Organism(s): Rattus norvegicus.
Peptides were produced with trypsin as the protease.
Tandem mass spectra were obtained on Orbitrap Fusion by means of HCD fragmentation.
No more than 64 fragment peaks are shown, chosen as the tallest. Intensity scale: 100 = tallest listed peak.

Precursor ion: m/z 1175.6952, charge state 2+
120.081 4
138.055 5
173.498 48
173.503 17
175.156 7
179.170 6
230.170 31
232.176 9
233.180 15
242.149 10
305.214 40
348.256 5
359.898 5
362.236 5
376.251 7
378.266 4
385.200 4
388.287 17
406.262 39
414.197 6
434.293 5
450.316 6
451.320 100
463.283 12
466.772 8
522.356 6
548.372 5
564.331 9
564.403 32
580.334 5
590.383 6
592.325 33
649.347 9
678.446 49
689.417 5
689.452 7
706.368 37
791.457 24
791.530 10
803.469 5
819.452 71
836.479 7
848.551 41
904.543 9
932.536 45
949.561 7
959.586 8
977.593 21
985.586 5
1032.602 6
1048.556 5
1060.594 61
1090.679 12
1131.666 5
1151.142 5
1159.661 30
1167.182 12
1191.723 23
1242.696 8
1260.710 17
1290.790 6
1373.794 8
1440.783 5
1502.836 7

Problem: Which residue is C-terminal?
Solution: K, lysine.

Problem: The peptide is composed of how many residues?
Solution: 17 residues in total.

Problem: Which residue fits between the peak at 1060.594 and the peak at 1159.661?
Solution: For a gap of 99.067, the match is valine (V), with residue mass 99.068.

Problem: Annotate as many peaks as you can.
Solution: 451.320 [y1 +K[TMTpro]], 564.403 [y2 +L], 678.446 [y3 +N], 791.530 [y4 +I], 848.551 [y5 +G], 977.593 [y6 +E], 1090.679 [y7 +L], 1191.723 [y8 +T], 1290.790 [y9 +V], 406.262 [b1 +[TMTpro]-T], 463.283 [b2 +G], 592.325 [b3 +E], 649.347 [b4 +G], 706.368 [b5 +G], 819.452 [b6 +L], 932.536 [b7 +L], 1060.594 [b8 +Q], 1159.661 [b9 +V], 1260.710 [b10 +T], 1373.794 [b11 +L], 1502.836 [b12 +E], 434.293 [y1-NH3], 959.586 [y6-H2O], 1242.696 [b10-H2O], 378.266 [a1], 564.331 [a3], 791.457 [a6], 904.543 [a7], 1032.602 [a8], 1131.666 [a9], 1167.182 [p-NH3^2], 242.149 [internal-LQ], 414.197 [internal-EGIN], 305.214 [whole tag]

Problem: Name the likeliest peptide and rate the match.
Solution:
- [TMTpro]-TGEGGLLQVTLEGINLK[TMTpro] (99%)

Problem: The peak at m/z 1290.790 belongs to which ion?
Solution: That's y9 at m/z 1290.790, in other words the last 9 residues (VTLEGINLK), charge 1+.

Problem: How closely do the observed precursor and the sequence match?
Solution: The calculated m/z is 1175.6955, so the error is -0.3 ppm.